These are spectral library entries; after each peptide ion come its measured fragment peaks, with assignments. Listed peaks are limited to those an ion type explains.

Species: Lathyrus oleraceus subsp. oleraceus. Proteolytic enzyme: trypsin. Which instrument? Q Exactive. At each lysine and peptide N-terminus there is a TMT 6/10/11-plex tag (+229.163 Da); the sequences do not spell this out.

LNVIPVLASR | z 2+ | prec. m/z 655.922
230.170	1000 [tag ion],
556.366	907 [b(3)+],
1310.835	774 [p+],
669.450	750 [b(4)+],
457.297	590 [b(2)+],
642.393	397 [y(6)+],
175.119	396 [y(1)+],
528.371	394 [a(3)+],
968.589	319 [y(9)+],
343.254	269 [b(1)+],
315.259	239 [a(1)+],
310.213	233 [VIP internal],
865.571	195 [b(6)+],
755.477	145 [y(7)+],
625.366	137 [y(6)-NH3+],
158.092	131 [y(1)-NH3+],
381.250	124 [PVLA internal],
245.125	112 [y(2)-NH3+],
854.543	106 [y(8)+],
429.302	85 [a(2)+],
429.247	70 [y(4)-NH3+],
316.162	64 [y(3)-NH3+],
641.456	60 [a(4)+],
327.202	60 [NVI internal],
112.087	57 [Imm-R-NH3],
446.271	54 [y(4)+],
951.566	48 [y(9)-NH3+],
262.151	45 [y(2)+],
468.282	36 [PVLAS internal],
333.188	36 [y(3)+],
766.506	33 [b(5)+],
837.579	30 [a(6)+],
624.383	29 [y(6)-H2O+],
978.651	27 [b(7)+],
272.160	24 [LAS internal],
545.340	22 [y(5)+],
646.919	22 [p-H2O++],
652.423	21 [b(4)-NH3+],
950.578	21 [y(9)-H2O+]
Chance of being right: 0.99